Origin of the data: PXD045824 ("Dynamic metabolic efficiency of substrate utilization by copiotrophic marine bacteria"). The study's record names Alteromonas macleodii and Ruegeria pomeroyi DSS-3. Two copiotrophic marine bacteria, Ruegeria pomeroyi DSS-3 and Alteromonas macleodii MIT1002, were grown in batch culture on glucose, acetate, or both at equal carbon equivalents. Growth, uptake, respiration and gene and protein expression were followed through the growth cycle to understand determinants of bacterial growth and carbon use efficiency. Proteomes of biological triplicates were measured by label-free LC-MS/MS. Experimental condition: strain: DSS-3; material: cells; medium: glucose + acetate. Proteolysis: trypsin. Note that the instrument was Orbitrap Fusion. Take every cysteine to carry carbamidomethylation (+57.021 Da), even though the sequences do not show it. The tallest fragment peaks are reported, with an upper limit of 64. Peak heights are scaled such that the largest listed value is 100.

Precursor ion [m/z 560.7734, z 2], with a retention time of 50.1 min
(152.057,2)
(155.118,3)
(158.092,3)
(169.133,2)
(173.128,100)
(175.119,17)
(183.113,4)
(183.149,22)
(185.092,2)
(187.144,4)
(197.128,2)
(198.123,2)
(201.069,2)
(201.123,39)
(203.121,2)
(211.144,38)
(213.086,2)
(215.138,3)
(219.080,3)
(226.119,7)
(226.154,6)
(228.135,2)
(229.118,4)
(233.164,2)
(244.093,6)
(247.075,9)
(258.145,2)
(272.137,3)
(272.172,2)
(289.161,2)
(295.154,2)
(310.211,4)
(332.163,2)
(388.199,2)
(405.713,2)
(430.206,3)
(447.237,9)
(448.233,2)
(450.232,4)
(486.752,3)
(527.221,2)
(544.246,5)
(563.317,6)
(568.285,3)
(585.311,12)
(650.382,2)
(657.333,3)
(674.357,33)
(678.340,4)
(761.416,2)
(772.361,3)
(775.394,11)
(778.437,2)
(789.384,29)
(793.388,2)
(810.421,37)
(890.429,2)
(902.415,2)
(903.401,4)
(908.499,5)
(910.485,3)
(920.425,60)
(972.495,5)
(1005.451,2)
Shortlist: {"TVMDINGTNR": 0.99}
Molecular formula: C44H77N15O17S | Calculated monoisotopic mass: 1119.5343 Da | Precursor mass error: -1.8 ppm | Intensity explained: 58% | Cleavages seen: 5 of 9 | Species: Ruegeria pomeroyi
Fragment assignments: 175.119 [y1+] | 289.161 [y2+] | 674.357 [y6+] | 789.384 [y7+] | 920.425 [y8+] | 201.123 [b2+] | 332.163 [b3+] | 158.092 [y1-NH3+] | 272.137 [y2-NH3+] | 430.206 [y4-NH3+] | 544.246 [y5-NH3+] | 657.333 [y6-NH3+] | 772.361 [y7-NH3+] | 902.415 [y8-H2O+] | 903.401 [y8-NH3+] | 183.113 [b2-H2O+] | 173.128 [a2+] | 219.080 [int(MD-CO)] | 228.135 [int(IN)] | 229.118 [int(DI)] | 247.075 [int(MD)]